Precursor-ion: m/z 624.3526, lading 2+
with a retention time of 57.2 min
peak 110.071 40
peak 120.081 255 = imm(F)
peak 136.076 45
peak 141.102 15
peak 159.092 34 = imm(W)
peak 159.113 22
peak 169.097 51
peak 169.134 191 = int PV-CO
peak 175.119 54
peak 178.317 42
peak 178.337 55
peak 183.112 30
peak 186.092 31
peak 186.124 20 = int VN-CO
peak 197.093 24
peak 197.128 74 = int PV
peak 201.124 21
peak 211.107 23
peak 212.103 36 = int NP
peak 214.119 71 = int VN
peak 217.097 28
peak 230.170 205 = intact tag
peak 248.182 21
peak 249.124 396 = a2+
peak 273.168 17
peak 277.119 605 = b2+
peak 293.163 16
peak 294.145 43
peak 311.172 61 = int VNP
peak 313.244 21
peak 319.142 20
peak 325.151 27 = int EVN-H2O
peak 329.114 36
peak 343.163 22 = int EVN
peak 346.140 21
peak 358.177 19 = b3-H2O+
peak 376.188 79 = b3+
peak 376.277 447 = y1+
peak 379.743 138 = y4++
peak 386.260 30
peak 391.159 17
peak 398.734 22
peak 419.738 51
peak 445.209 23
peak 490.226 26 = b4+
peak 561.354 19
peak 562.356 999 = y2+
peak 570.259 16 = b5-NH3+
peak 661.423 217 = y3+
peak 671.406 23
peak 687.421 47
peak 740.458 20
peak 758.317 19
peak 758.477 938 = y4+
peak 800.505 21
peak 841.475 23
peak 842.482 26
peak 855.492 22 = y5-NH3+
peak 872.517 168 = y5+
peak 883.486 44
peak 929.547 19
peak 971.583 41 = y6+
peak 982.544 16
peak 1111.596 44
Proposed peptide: FEVNPVWK(+229.16), secure, 99%
Precursor error: -0.5 ppm
Bond coverage: 6 of 7
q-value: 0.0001
Source protein: CTP synthase 1 (CTPS1, P17812)
Residues: 482-489

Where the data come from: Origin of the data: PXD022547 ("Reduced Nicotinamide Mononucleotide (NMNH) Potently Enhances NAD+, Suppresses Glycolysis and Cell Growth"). Source organism: Homo sapiens. Experimental condition: material: cultured cells. Enzymatic digestion was performed using trypsin. MS2 spectra: HCD, acquired on Orbitrap Fusion Lumos.